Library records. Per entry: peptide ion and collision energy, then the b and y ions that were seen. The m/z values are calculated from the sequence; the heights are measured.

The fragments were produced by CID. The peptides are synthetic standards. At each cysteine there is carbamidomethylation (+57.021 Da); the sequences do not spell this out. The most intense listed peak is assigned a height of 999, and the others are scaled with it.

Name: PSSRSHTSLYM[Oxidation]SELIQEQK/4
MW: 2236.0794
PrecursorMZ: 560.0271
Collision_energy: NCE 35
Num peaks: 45
258.1323 52 b5++
266.6399 17 y4++
272.1241 52 b3
275.1714 52 y2
318.4982 17 b9+++
323.1819 103 y5++
372.8526 17 b10+++
377.1855 17 b7++
379.7240 155 y6++
404.2140 103 y3
420.7016 34 b8++
421.8644 207 b11+++
428.2252 34 b4
444.2453 69 y7++
450.8751 121 b12+++
477.2436 34 b9++
487.7613 827 y8++
493.8893 913 b13+++
515.2573 138 b5
531.5840 276 b14+++
532.2725 999 y4
569.2786 103 b15+++
574.9504 52 y14+++
603.9611 52 y15+++
611.9648 310 b16+++
632.2930 224 b11++
642.8107 34 y10++
645.3566 620 y5
652.3162 17 b6
654.9791 172 b17+++
655.9948 86 y16+++
675.8090 138 b12++
685.0055 172 y17+++
697.6652 396 b18+++
699.3527 69 y11++
714.0162 69 y18+++
740.3303 758 b13++
742.8687 69 y12++
753.3638 190 b7
758.4407 465 y6
796.8723 689 b14++
853.4143 121 b15++
861.9220 17 y14++
887.4833 34 y7
974.5153 52 y8

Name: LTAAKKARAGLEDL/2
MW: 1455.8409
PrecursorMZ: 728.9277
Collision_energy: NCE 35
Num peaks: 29
286.1761 30 b3
342.7238 20 b7++
357.2133 100 b4
456.2929 10 b9++
484.8036 30 b10++
485.3082 90 b5
486.7773 40 y9++
489.2555 20 y4
541.3456 150 b11++
550.8248 90 y10++
586.3433 150 y11++
605.8669 490 b12++
613.4032 120 b6
617.3141 40 y6
621.8619 330 y12++
663.3804 999 b13++
672.3857 679 y13++
684.4403 60 b7
773.4152 190 y7
840.5414 130 b8
844.4523 579 y8
911.5785 70 b9
968.6000 40 b10
972.5472 799 y9
1081.6841 40 b11
1100.6422 200 y10
1171.6793 60 y11
1210.7267 10 b12
1242.7164 50 y12

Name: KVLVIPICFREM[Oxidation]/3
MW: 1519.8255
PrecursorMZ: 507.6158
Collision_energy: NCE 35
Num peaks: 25
277.2072 30 b5++
295.0958 20 y2
299.6363 60 y4++
325.7336 450 b6++
341.2547 20 b3
379.6516 509 y5++
382.2756 120 b7++
440.3231 200 b4
451.1969 90 y3
462.2910 450 b8++
484.7201 999 y7++
535.8252 50 b9++
541.2621 380 y8++
553.4072 769 b5
598.2654 509 y4
613.8757 90 b10++
647.3383 20 y10++
650.4600 180 b6
678.3970 60 b11++
696.8726 10 y11++
758.2960 679 y5
763.5440 240 b7
871.3801 40 y6
923.5746 20 b8
968.4329 40 y7

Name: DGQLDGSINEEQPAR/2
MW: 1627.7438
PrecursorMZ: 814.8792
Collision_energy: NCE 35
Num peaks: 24
301.1143 160 b3
343.2088 869 y3
414.1983 150 b4
471.2674 410 y4
529.2253 210 b5
550.7702 10 y10++
586.2467 60 b6
600.3100 320 y5
664.8257 200 y12++
673.2787 150 b7
729.3526 390 y6
757.3657 130 y14++
786.3629 240 b8
843.3955 999 y7
900.4058 90 b9
956.4796 410 y8
1029.4484 160 b10
1043.5116 210 y9
1100.5331 739 y10
1158.4910 280 b11
1215.5601 669 y11
1286.5496 719 b12
1328.6440 180 y12
1454.6394 100 b14

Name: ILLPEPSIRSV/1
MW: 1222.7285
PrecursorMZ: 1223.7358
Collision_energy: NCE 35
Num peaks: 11
437.3122 80 b4
474.3035 20 y4
658.3882 999 y6
663.4076 40 b6
750.4396 40 b7
863.5237 20 b8
884.4836 140 y8
997.5677 60 y9
1019.6248 200 b9
1106.6569 90 b10
1110.6517 20 y10

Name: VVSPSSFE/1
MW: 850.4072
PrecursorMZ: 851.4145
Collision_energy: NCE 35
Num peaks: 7
382.1609 10 y3
469.1929 10 y4
470.2609 30 b5
557.2930 60 b6
566.2457 999 y5
653.2777 629 y6
704.3614 290 b7

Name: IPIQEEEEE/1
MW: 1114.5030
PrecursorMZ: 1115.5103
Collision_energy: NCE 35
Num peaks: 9
452.2867 90 b4
581.3293 170 b5
664.2308 20 y5
710.3719 260 b6
792.2894 90 y6
839.4146 410 b7
905.3735 20 y7
968.4571 999 b8
1002.4262 170 y8

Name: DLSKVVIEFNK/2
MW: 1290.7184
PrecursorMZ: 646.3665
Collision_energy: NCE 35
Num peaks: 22
229.1183 50 b2
261.1557 90 y2
316.1503 70 b3
408.2242 300 y3
442.7580 20 b8++
444.2453 110 b4
488.7949 190 y8++
516.2922 20 b9++
532.3110 500 y9++
537.2667 360 y4
543.3137 330 b5
573.3137 20 b10++
588.8530 350 y10++
650.3508 60 y5
749.4192 969 y6
755.4662 200 b7
848.4876 999 y7
884.5088 170 b8
976.5826 130 y8
1031.5771 110 b9
1063.6146 170 y9
1145.6201 70 b10

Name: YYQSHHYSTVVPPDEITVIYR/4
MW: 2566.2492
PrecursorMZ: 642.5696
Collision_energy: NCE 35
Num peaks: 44
326.1949 60 y5++
327.1339 20 b2
338.1823 120 y2
382.7369 40 y6++
447.2582 30 y7++
451.2664 480 y3
488.2299 30 b12+++
490.2065 20 b7++
504.7717 90 y8++
520.5807 20 b13+++
533.7225 120 b8++
550.3348 300 y4
553.2980 90 y9++
558.9231 30 b14+++
584.2463 20 b9++
601.8244 300 y10++
630.3316 100 y16+++
633.7805 779 b10++
651.3824 480 y5
673.3145 579 b17+++
676.0179 20 y17+++
679.2834 20 b5
683.3148 659 b11++
700.8928 919 y12++
706.3373 140 b18+++
731.8411 140 b12++
744.0320 180 b19+++
747.7148 10 y19+++
751.4167 20 y13++
764.4665 60 y6
780.3675 20 b13++
794.9327 20 y14++
798.3865 70 b20+++
837.8810 60 b14++
876.4644 20 y15++
893.5091 20 y7
902.4023 999 b15++
958.9443 250 b16++
1008.5360 60 y8
1009.4681 60 b17++
1057.0393 10 y18++
1059.0023 30 b18++
1115.5444 20 b19++
1365.6222 20 b11

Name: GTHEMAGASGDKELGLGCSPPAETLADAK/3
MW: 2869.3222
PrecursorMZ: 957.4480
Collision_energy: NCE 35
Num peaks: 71
296.1353 20 b3
333.1768 40 y3
342.6421 20 b7++
374.1978 10 y7++
404.2140 70 y4
409.7163 10 y8++
425.1779 80 b4
450.1874 10 b10++
458.2427 20 y9++
506.7691 100 y10++
507.7009 40 b11++
517.2980 80 y5
550.2852 20 y11++
556.2184 80 b5
571.7484 20 b12++
618.3457 170 y6
627.2555 170 b6
630.3005 50 y12++
636.2697 50 b13++
658.8112 40 y13++
684.2770 70 b7
692.8117 80 b14++
715.3532 20 y14++
721.3224 100 b15++
743.8640 50 y15++
747.3883 80 y7
755.3141 150 b8
777.8645 250 b16++
800.4060 100 y16++
806.3752 290 b17++
818.4254 40 y8
842.3461 130 b9
864.9273 50 y17++
886.3906 430 b18++
899.3676 140 b10
915.4782 230 y9
928.9747 80 y18++
929.9066 999 b19++
978.4329 50 b20++
986.4882 40 y19++
1012.5309 799 y10
1014.3945 280 b11
1026.9594 50 b21++
1058.5150 180 y21++
1062.4779 70 b22++
1094.0336 120 y22++
1099.5630 370 y11
1122.5443 390 y23++
1126.9991 50 b23++
1142.4895 50 b12
1158.0629 280 y24++
1177.5229 50 b24++
1223.5830 280 y25++
1234.0651 60 b25++
1259.5936 140 y12
1269.5836 90 b26++
1271.5321 60 b13
1288.1044 80 y26++
1316.6151 310 y13
1327.0970 80 b27++
1356.6338 20 y27++
1362.6156 70 b28++
1384.6162 90 b14
1407.1577 10 y28++
1429.6991 50 y14
1441.6376 50 b15
1486.7206 70 y15
1554.7217 30 b16
1599.8047 20 y16
1611.7432 30 b17
1858.8058 30 b19

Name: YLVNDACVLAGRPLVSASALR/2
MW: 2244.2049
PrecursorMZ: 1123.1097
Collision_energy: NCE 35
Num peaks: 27
517.3093 10 y5
604.3413 40 y6
605.2930 20 b5
655.8988 10 y13++
703.4097 20 y7
705.4330 20 y14++
785.4483 30 y15++
816.4938 10 y8
820.9669 999 y16++
821.4427 539 b15++
836.3607 10 b7
878.4803 60 y17++
913.5466 340 y9
935.4291 30 b8
985.0360 30 y19++
1036.0538 10 b20++
1041.5780 30 y20++
1048.5132 20 b9
1069.6477 40 y10
1197.7062 20 y12
1310.7903 10 y13
1332.6729 130 b12
1542.8097 10 b14
1641.8782 30 b15
1728.9102 10 b16
1799.9473 10 b17
1958.0164 10 b19

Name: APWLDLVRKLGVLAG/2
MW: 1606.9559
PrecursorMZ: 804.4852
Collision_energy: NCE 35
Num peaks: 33
260.1605 20 y3
355.1765 160 b3
359.2289 20 y4
416.2504 90 y5
456.8031 20 y9++
468.2605 80 b4
513.3452 100 y10++
529.3344 50 y6
540.3217 40 b9++
570.8586 20 y11++
583.2875 350 b5
596.8637 320 b10++
625.3744 180 b11++
627.4006 90 y12++
657.4294 170 y7
674.9086 999 b12++
696.3715 310 b6
720.4403 260 y13++
731.4507 929 b13++
766.9692 789 b14++
768.9667 290 y14++
795.4399 569 b7
813.5305 190 y8
912.5989 110 y9
951.5411 280 b8
1025.6830 280 y10
1079.6360 300 b9
1140.7100 250 y11
1192.7201 310 b10
1249.7416 50 b11
1253.7939 120 y12
1348.8099 70 b12
1439.8733 60 y13